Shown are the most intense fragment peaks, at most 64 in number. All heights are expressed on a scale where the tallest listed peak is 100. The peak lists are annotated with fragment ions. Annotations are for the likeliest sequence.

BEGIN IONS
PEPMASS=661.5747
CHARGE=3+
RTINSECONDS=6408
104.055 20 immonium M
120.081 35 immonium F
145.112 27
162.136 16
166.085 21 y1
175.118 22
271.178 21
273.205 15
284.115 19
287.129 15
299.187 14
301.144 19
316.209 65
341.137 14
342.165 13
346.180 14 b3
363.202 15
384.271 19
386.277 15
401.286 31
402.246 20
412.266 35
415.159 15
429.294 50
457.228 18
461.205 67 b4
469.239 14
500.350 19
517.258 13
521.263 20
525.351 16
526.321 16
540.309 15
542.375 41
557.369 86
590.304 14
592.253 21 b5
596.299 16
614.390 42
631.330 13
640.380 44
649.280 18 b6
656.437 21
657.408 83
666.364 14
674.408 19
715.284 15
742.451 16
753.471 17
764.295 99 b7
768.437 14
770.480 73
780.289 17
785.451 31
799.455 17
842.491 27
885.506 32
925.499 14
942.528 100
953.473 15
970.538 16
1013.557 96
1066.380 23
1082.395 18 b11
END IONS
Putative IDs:
* [+144.1021]-SGGDMGDM[+15.9949]GGGMGGMGGMGGF - highly likely, 85%
Molecular formula: C73[13C]3H119N22[15N]O29S5; Calculated mass: 1981.7219 Da; Precursor error: -9.9 ppm; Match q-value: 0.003; Species: Acidithiobacillus ferrooxidans; Order taken from the database: S1-G3, M8-G11, M12-G20

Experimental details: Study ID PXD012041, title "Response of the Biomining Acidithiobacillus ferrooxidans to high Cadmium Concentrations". The analysed material came from Acidithiobacillus ferrooxidans ATCC 53993. Sample details: strain: ATCC 53993; material: cells; itraq mix: control (114), adapted to 100 mM CdSO4 (115), 60 min shock in 75 mM CdSO4 (116). The proteins had been digested by trypsin. Spectra from TripleTOF 5600.